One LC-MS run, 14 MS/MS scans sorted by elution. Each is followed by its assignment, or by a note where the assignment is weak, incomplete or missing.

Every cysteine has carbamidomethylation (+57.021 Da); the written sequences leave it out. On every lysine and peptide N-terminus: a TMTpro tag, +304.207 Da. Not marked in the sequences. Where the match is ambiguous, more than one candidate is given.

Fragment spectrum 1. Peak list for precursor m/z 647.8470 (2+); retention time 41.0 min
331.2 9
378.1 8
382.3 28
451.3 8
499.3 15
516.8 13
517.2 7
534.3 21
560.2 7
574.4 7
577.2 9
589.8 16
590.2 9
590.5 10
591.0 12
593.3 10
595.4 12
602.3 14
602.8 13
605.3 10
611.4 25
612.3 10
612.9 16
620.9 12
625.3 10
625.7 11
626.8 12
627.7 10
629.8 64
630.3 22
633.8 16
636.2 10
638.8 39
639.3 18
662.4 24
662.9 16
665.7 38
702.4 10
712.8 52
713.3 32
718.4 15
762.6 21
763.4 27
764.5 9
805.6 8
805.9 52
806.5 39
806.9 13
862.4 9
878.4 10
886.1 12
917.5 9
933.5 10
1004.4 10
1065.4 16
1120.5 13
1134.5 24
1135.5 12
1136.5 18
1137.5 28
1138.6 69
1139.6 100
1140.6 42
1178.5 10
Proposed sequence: GATALCGGQR - good, 90%
Formula: C46[13C]7H92N16[15N]2O17S
Calculated monoisotopic mass: 1293.6784 Da
Precursor error: +0.8 ppm
Explained intensity: 13%
Source protein: Succinate-semialdehyde dehydrogenase [NAD], Succinate-semialdehyde dehydrogenase [NAD(P)+] (KY5_7320c, A0A291QL97)
Matched peaks: b3-NH3+ at 517.2 | b3+ at 534.3 | y5-NH3+ at 560.2 | y5+ at 577.2 | b4+ at 605.3 | prec-H2O++ at 638.8 | b5+ at 718.4 | y8+ at 862.4 | b6+ at 878.4 | b7-H2O+ at 917.5 | y9+ at 933.5 | b9+ at 1120.5

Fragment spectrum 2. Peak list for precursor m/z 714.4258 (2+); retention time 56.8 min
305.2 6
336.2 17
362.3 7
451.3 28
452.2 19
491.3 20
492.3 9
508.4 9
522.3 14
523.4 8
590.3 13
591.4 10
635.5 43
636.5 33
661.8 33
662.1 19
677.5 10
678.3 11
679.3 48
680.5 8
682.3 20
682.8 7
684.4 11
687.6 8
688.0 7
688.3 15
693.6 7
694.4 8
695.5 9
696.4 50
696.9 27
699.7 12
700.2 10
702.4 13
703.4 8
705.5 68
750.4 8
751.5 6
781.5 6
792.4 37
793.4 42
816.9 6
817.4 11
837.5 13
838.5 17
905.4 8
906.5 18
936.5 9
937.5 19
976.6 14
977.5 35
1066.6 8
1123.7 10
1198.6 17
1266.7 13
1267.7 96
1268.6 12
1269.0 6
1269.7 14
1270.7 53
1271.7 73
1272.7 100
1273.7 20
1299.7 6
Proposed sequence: GEVSDLAK as its M+1 isotope - firm, 99%
Formula: C50[13C]14H109N11[15N]4O20
Calculated monoisotopic mass: 1425.8324 Da
Explained intensity: 18%
Source protein: Large membrane protein (KY5_2145, A0A291Q6P5)
Matched peaks: b1+ at 362.3 | y1+ at 451.3 | b2+ at 491.3 | b2+ 13C at 492.3 | y2+ at 522.3 | b3+ at 590.3 | y3+ at 635.5 | b4+ at 677.5 | y4+ at 750.4 | b5+ at 792.4 | y5+ at 837.5 | b6+ at 905.4 | y6+ at 936.5 | b7+ at 976.6

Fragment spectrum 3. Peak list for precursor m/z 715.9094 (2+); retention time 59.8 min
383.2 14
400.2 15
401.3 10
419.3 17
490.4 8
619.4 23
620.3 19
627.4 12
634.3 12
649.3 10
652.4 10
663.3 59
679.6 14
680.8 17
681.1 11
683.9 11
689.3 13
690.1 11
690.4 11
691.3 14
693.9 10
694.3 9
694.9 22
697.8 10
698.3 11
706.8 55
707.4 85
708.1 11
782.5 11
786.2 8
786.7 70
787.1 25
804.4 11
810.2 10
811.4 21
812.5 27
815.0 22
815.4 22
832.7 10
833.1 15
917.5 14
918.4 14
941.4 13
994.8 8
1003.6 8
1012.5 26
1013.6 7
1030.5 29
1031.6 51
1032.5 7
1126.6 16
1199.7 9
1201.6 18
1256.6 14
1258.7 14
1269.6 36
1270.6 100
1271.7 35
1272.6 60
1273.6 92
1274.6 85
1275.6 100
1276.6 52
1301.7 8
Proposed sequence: NAEALNLPGAR as its M+1 isotope - firm, 98%
Formula: C55[13C]7H105N17[15N]2O19
Calculated monoisotopic mass: 1428.8010 Da
Explained intensity: 15%
Source protein: Glycine dehydrogenase (decarboxylating) (gcvP, A0A291Q3R1)
Matched peaks: y4-NH3+ at 383.2 | y4+ at 400.2 | b1+ at 419.3 | b2+ at 490.4 | b3+ at 619.4 | y6+ at 627.4 | prec-H2O++ at 706.8 | y8+ at 811.4 | b6+ at 917.5 | y10-NH3+ at 994.8 | b7-H2O+ at 1012.5 | b7+ at 1030.5

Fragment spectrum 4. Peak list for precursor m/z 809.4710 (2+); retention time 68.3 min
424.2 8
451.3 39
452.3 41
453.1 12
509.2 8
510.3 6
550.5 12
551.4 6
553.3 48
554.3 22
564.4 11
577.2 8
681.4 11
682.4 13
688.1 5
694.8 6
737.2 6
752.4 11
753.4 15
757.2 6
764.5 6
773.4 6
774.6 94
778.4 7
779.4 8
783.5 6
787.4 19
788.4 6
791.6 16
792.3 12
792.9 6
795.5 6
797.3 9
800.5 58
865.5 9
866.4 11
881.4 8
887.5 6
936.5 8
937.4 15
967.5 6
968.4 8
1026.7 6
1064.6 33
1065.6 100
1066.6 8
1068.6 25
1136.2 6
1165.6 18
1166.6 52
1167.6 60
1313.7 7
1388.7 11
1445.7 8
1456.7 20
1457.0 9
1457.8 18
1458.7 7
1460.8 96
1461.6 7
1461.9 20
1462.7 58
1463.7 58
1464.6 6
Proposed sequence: FTPSGAAMVK as its M+1 isotope - firm, 99%
Formula: C61[13C]14H123N13[15N]4O19S
Calculated monoisotopic mass: 1615.9253 Da
Explained intensity: 26%
Source protein: Single-stranded DNA-binding protein (KY5_2580, A0A291Q7S6)
Matched peaks: a1+ at 424.2 | y1+ at 451.3 | b1+ at 452.3 | b1+ 13C at 453.1 | y2+ at 550.5 | b2+ at 553.3 | b2+ 13C at 554.3 | y3+ at 681.4 | y4+ at 752.4 | b6+ at 865.5 | b7+ at 936.5 | y7+ at 967.5 | y8+ at 1064.6 | y9+ at 1165.6 | b9+ at 1166.6

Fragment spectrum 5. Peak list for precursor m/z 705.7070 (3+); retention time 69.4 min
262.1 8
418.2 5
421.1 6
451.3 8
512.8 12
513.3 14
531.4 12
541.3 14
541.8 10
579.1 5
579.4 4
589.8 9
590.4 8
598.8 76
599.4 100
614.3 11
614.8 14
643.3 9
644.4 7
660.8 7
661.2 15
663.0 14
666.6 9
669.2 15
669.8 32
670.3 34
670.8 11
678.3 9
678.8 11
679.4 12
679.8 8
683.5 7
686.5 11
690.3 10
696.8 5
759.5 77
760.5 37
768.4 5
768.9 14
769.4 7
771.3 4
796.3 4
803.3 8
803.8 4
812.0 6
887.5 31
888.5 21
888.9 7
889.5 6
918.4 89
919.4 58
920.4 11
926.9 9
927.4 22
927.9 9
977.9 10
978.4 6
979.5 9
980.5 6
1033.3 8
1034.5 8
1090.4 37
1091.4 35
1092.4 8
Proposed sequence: LILDQHGDPLESTESR as its M+1 isotope - firm, 99%
Formula: C84[13C]7H149N23[15N]2O32
Calculated monoisotopic mass: 2113.0976 Da
Explained intensity: 52%
Source protein: Putative transcriptional regulator of N-Acetylglucosamine utilization, GntR family (KY5_0695c, A0A291Q2G1)
Matched peaks: y2+ at 262.1 | b1+ at 418.2 | b6++ at 512.8 | b2+ at 531.4 | b7++ at 541.3 | b8-H2O++ at 589.8 | b8++ at 598.8 | y11++ at 614.8 | y12++ at 678.8 | y6-H2O+ at 690.3 | b4+ at 759.5 | b4+ 13C at 760.5 | b11++ at 768.9 | b12++ at 812.0 | b5+ at 887.5 | b5+ 13C at 888.5 | y8+ at 918.4 | y8+ 13C at 919.4 | b14++ at 927.4 | y9+ at 1033.3 | y10+ at 1090.4

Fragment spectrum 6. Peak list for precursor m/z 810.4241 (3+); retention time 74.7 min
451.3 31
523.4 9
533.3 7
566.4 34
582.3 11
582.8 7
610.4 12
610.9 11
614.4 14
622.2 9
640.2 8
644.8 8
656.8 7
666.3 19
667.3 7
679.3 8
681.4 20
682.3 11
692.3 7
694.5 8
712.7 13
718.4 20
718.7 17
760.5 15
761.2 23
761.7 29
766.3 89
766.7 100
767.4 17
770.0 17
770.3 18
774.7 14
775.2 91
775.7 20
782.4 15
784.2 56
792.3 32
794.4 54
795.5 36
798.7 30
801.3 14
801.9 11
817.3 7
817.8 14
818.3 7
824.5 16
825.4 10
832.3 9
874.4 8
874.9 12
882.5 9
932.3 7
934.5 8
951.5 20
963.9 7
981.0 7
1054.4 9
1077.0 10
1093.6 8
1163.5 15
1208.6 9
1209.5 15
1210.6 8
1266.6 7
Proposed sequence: TGM(+15.99)LTGPDDPSQ(+0.98)ILDDK as its M+1 isotope - tentative, 50%; or TGM(+15.99)LTGPDDPSQILDDK as its M+2 isotope - speculative, 35%
A deamidated peptide is hard to tell from a heavier isotope of the unmodified one.
Source protein: Multicopper oxidase (KY5_7054, A0A291QKH4)
Matched peaks, taking the likeliest candidate: y1+ at 451.3 | y2+ at 566.4 | a3+ at 582.3 | b3+ at 610.4 | y8++ at 610.9 | y3+ at 681.4 | y3+ 13C at 682.3 | b12++ at 761.7 | y11++ at 774.7 | y4+ at 794.4 | y4+ 13C at 795.5 | b13++ at 817.8 | b5+ at 824.5 | b5+ 13C at 825.4 | b14++ at 874.4 | b8+ at 1093.6 | b9+ at 1208.6

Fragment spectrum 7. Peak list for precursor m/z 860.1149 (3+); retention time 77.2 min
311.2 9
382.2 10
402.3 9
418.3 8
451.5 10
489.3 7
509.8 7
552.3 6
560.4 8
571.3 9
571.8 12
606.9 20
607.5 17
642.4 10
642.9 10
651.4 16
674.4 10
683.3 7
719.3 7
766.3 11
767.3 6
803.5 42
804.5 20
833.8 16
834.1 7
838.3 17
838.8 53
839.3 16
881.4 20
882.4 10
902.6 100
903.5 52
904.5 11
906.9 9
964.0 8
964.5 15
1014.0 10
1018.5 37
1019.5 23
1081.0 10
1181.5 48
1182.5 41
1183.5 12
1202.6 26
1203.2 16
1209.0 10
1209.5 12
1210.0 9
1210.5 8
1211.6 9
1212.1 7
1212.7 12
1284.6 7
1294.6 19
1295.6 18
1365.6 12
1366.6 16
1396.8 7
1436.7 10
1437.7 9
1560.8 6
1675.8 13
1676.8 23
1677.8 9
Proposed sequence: LAANEVPAAAAIYHDDVYVDR as its M+1 isotope - firm, 99%
Formula: C109[13C]7H178N28[15N]2O36
Calculated monoisotopic mass: 2576.3196 Da
Explained intensity: 72%
Source protein: Putative prolyl aminopeptidase (KY5_0794c, A0A291Q2I3)
Matched peaks: b5++ at 402.3 | b1+ at 418.3 | b2+ at 489.3 | y8++ at 509.8 | y4+ at 552.3 | b3+ at 560.4 | b10++ at 606.9 | b11++ at 642.4 | y5+ at 651.4 | b4+ at 674.4 | y11++ at 683.3 | y12++ at 719.3 | y6+ at 766.3 | y6+ 13C at 767.3 | b5+ at 803.5 | b5+ 13C at 804.5 | y15++ at 838.8 | y7+ at 881.4 | y7+ 13C at 882.4 | b6+ at 902.6 | b6+ 13C at 903.5 | b15++ at 906.9 | b16++ at 964.5 | b17++ at 1014.0 | y8+ at 1018.5 | y8+ 13C at 1019.5 | y20++ at 1081.0 | y9+ at 1181.5 | y9+ 13C at 1182.5 | b20++ at 1202.6 | b10+ at 1212.7 | y10+ at 1294.6 | y10+ 13C at 1295.6 | y11+ at 1365.6 | b12+ at 1396.8 | y12+ at 1436.7 | y12+ 13C at 1437.7 | y14-H2O+ at 1560.8 | y15+ at 1675.8

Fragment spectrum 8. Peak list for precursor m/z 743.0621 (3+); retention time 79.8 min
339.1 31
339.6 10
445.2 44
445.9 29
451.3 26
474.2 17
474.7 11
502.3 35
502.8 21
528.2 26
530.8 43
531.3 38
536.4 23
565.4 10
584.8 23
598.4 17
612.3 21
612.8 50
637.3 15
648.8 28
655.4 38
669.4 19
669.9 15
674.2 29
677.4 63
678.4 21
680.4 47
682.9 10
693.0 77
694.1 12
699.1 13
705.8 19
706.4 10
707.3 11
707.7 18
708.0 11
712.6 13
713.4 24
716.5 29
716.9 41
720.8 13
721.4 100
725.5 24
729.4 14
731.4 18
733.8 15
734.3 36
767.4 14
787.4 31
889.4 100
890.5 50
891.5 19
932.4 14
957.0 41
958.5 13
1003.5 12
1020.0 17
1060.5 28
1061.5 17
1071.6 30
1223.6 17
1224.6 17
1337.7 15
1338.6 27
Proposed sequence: GWNVEGLYNPDPEK as its M+1 isotope - firm, 99%
Formula: C89[13C]14H154N20[15N]4O30
Calculated monoisotopic mass: 2225.1614 Da
Explained intensity: 27%
Source protein: Malonyl CoA-acyl carrier protein transacylase (KY5_7338, A0A291QLG2)
Matched peaks: y5++ at 445.2 | y1+ at 451.3 | y6++ at 502.3 | b7++ at 530.8 | b8++ at 612.8 | y3+ at 677.4 | y3+ 13C at 678.4 | y5+ at 889.4 | y6+ at 1003.5 | b7+ at 1060.5 | b7+ 13C at 1061.5 | b8+ at 1223.6 | b9+ at 1337.7

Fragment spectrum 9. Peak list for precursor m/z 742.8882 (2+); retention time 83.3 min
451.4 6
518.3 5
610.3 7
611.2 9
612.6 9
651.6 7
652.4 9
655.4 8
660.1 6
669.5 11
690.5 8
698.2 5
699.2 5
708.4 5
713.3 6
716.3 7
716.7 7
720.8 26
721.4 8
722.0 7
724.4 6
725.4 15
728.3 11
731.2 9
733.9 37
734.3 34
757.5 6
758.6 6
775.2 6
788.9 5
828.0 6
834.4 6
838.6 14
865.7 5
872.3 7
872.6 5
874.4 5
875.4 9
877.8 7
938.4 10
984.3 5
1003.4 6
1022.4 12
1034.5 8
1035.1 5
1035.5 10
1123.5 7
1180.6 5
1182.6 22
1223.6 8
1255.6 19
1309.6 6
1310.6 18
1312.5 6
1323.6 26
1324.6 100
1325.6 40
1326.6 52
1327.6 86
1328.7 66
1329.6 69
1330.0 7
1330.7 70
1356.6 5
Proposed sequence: GTFFN(+0.98)YFQR - speculative, 35%
Matched peaks: b3+ at 610.3 | y5+ at 728.3 | prec-H2O++ at 733.9 | b4+ at 757.5 | b5+ at 872.3 | y6+ at 875.4 | y7+ at 1022.4 | b6+ at 1035.5 | y8+ at 1123.5 | b7+ at 1182.6 | b8+ at 1310.6

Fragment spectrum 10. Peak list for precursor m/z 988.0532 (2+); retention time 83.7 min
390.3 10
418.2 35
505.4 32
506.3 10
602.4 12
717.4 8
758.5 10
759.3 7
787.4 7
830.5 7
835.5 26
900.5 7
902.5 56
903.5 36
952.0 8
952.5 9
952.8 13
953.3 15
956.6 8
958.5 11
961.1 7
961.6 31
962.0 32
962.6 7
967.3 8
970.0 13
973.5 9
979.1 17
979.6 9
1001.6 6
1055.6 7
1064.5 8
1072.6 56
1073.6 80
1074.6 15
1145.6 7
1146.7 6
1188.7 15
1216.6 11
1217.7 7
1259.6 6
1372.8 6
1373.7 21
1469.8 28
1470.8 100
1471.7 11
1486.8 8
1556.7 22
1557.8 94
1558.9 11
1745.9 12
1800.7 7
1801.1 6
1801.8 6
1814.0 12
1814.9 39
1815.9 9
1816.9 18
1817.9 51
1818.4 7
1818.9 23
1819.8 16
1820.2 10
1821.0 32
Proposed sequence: LSPNADATAAGVLGSLGR as its M+1 isotope - firm, 99%
Formula: C78[13C]7H145N23[15N]2O28
Calculated monoisotopic mass: 1973.0866 Da
Explained intensity: 33%
Source protein: Putative secreted protein (KY5_2393, A0A291Q6R1)
Matched peaks: a1+ at 390.3 | b1+ at 418.2 | b2+ at 505.4 | b2+ 13C at 506.3 | y6+ or b3+ at 602.4 | y8+ at 758.5 | b5+ at 787.4 | y10+ at 900.5 | b6+ at 902.5 | b6+ 13C at 903.5 | b7-NH3+ at 956.6 | b7+ at 973.5 | y11+ at 1001.6 | y12-NH3+ at 1055.6 | y12+ at 1072.6 | b8+ at 1074.6 | b9+ at 1145.6 | a10+ at 1188.7 | b10+ at 1216.6 | b10+ 13C at 1217.7 | y16+ at 1469.8 | y17+ at 1556.7

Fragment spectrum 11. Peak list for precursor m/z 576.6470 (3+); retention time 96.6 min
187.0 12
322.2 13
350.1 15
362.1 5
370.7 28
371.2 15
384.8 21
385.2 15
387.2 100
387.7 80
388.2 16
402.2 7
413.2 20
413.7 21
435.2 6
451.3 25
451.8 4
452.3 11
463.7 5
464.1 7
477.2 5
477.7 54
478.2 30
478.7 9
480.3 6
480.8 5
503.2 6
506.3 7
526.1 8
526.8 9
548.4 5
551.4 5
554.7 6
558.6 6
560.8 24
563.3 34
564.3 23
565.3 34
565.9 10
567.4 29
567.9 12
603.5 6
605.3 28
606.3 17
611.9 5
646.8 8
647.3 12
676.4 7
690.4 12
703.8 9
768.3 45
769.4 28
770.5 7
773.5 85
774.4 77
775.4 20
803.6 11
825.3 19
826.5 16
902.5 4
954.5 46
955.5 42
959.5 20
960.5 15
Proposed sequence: NWYGEPLGALFR as its M+1 isotope - firm, 99%
Formula: C76[13C]7H120N18[15N]2O20
Calculated monoisotopic mass: 1725.9163 Da
Explained intensity: 43%
Source protein: Putative DNA-binding protein (KY5_4075c, A0A291QCA2)
Matched peaks: y2+ at 322.2 | y7++ at 387.2 | y3+ at 435.2 | y8++ at 451.8 | b5++ at 477.7 | y9++ at 480.3 | y4+ at 506.3 | b6++ at 526.1 | y5+ at 563.3 | b2+ at 605.3 | b9++ at 647.3 | y6+ at 676.4 | b10++ at 703.8 | b3+ at 768.3 | b3+ 13C at 769.4 | y7+ at 773.5 | b4+ at 825.3 | y8+ at 902.5 | b5+ at 954.5 | y9+ at 959.5 | y9+ 13C at 960.5

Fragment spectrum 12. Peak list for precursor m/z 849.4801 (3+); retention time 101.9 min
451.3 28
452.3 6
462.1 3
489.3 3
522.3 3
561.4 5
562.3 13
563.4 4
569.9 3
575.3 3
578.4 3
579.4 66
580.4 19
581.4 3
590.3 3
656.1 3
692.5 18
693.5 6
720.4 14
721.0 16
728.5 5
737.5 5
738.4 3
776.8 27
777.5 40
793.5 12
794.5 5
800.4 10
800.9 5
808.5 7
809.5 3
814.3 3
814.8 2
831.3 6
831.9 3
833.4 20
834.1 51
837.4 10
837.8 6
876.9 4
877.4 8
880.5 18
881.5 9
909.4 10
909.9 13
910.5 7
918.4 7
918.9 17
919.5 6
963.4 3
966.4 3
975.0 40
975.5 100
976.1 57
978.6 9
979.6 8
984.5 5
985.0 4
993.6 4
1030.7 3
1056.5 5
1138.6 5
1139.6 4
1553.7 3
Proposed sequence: ALTFAGLCGDELLSTLQK as its M+1 isotope - firm, 99%
Formula: C101[13C]14H191N23[15N]4O34S
Calculated monoisotopic mass: 2544.4119 Da
Explained intensity: 47%
Source protein: Response regulatory domain-containing protein (KY5_3752, A0A291QAE5)
Matched peaks: y1+ at 451.3 | y1+ 13C at 452.3 | b2+ at 489.3 | y2-H2O+ at 561.4 | y2-NH3+ or a3+ at 562.3 | y2+ at 579.4 | y2+ 13C at 580.4 | b3+ at 590.3 | y3+ at 692.5 | y3+ 13C at 693.5 | b11++ at 720.4 | b4+ at 737.5 | b12++ at 776.8 | y4+ at 793.5 | y4+ 13C at 794.5 | b5+ at 808.5 | b5+ 13C at 809.5 | b13++ at 833.4 | b14++ at 876.9 | y5+ at 880.5 | y5+ 13C at 881.5 | b15-H2O++ or b15-NH3++ at 918.9 | b16-H2O++ at 975.0 | b7+ or y15++ at 978.6 | y6+ at 993.6 | b8+ at 1138.6 | b8+ 13C at 1139.6

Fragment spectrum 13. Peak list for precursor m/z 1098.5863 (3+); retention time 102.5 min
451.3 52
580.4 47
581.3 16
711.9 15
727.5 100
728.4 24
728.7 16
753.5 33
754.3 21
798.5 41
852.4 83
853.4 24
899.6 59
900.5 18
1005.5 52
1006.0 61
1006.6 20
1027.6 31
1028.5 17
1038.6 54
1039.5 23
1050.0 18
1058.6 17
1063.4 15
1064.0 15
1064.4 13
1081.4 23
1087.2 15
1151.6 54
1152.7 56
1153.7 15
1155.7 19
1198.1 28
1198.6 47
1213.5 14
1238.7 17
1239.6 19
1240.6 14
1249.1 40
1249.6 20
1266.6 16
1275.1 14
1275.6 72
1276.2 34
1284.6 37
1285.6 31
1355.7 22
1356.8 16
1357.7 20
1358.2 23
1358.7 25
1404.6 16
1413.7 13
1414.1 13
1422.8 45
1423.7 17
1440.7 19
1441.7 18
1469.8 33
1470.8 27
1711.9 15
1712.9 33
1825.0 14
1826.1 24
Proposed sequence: YDAVVWLSTTGDVLNAEQQTAFEK - good, 90%
Formula: C136[13C]14H231N31[15N]4O47
Calculated monoisotopic mass: 3292.7113 Da
Precursor error: +7.8 ppm
Explained intensity: 62%
Source protein: Cytochrome (KY5_6932, A0A291QJF7)
Matched peaks: y1+ at 451.3 | y2+ at 580.4 | y2+ 13C at 581.3 | y3+ at 727.5 | y3+ 13C at 728.4 | b4+ at 753.5 | b4+ 13C at 754.3 | y4+ at 798.5 | b5+ at 852.4 | b5+ 13C at 853.4 | y5+ at 899.6 | y5+ 13C at 900.5 | b16++ at 1006.0 | y6+ at 1027.6 | b6+ at 1038.6 | b6+ 13C at 1039.5 | b7+ at 1151.6 | y7+ at 1155.7 | b19++ at 1198.1 | b8+ at 1238.7 | b20-H2O++ at 1239.6 | b20++ at 1249.1 | y8-H2O+ at 1266.6 | b21-H2O++ at 1275.1 | y8+ at 1284.6 | y8+ 13C at 1285.6 | y9+ at 1355.7 | y9+ 13C at 1356.8 | b22++ at 1357.7 | y23++ at 1414.1 | b10+ at 1440.7 | b10+ 13C at 1441.7 | y10+ at 1469.8 | y10+ 13C at 1470.8 | b13+ at 1711.9 | b14+ at 1825.0

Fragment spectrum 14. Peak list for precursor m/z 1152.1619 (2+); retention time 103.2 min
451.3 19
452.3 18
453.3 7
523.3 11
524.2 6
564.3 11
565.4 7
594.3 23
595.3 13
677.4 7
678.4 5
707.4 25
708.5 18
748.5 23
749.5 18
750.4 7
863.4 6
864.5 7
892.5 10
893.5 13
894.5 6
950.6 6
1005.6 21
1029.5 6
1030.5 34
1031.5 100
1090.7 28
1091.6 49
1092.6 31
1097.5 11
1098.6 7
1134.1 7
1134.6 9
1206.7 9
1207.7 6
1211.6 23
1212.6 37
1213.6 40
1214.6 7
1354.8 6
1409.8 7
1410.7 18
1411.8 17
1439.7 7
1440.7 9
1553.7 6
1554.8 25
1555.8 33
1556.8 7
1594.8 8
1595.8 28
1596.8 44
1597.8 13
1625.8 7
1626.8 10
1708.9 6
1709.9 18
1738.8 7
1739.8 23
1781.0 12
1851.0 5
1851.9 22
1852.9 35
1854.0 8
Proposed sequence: FAAIGQ(+0.98)GFDGGLDALLK as its M+1 isotope - good, 90%
Formula: C94[13C]14H170N20[15N]4O30
Calculated monoisotopic mass: 2301.2866 Da
Explained intensity: 35%
Source protein: DUF124 domain-containing protein (KY5_5316, A0A291QFS8)
Matched peaks: y1+ at 451.3 | b1+ at 452.3 | b1+ 13C at 453.3 | b2+ at 523.3 | y2+ at 564.3 | b3+ at 594.3 | y3+ at 677.4 | b4+ at 707.4 | y4+ at 748.5 | y5+ at 863.4 | b6+ at 893.5 | b6+ 13C at 894.5 | b7+ at 950.6 | y8+ at 1090.7 | b8+ at 1097.5 | b8+ 13C at 1098.6 | b9+ at 1212.6 | y11+ at 1409.8 | b12+ at 1439.7 | b13+ at 1554.8 | y13+ at 1595.8 | b14+ at 1625.8 | y14+ at 1708.9 | b15+ at 1738.8 | y16+ at 1851.0 | b16+ at 1851.9

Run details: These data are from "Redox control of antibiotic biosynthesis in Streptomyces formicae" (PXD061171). Sample origin: Streptomyces formicae. Sample details: material: whole-cell biomass; medium: SFM agar; time: 5 days growth. The enzyme used for digestion was trypsin. MS instrument: Orbitrap Eclipse | fragmentation: CID. Expect fragment mass errors of up to 0.5 m/z.